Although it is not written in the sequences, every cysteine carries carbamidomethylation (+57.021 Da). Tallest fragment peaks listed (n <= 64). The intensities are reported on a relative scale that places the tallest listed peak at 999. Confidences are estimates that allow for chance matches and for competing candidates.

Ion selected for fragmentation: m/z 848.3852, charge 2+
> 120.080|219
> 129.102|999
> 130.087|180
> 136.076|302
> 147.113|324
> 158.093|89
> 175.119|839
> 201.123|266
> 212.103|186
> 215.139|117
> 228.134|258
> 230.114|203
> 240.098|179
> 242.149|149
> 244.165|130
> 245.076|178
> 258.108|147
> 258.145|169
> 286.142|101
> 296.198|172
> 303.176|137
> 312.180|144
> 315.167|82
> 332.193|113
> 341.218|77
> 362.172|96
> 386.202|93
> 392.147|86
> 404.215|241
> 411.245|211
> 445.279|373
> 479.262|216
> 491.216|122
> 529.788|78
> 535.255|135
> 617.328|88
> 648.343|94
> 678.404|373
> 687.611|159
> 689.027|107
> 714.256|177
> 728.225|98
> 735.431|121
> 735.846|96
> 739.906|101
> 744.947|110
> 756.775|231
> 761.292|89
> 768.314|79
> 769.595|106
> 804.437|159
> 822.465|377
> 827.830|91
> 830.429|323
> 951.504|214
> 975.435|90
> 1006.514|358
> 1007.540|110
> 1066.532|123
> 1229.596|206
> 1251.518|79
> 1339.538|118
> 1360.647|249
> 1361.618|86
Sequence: VKEGFCDDQGDLGQK
Est. probability: 0.90
Molecular formula: C70H110N20O27S
Precursor mass error: -0.7 ppm
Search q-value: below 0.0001
Neutral mass: 1694.756 Da
Assignments: 147.113 [y1], 332.193 [y3], 445.279 [y4], 617.328 [y6], 975.435 [y9], 1339.538 [y12], 1251.518 [b11], 129.102 [y1-18], 130.087 [y1-17], 258.145 [y2-17], 315.167 [y3-17], 120.080 [imm(F)]

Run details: The sample material stems from Schistosoma mansoni. Recorded for this sample: material: male posterior third (back end); time: adult, 45 days after mouse infection; sex: male. The peptides come from proteins digested with trypsin.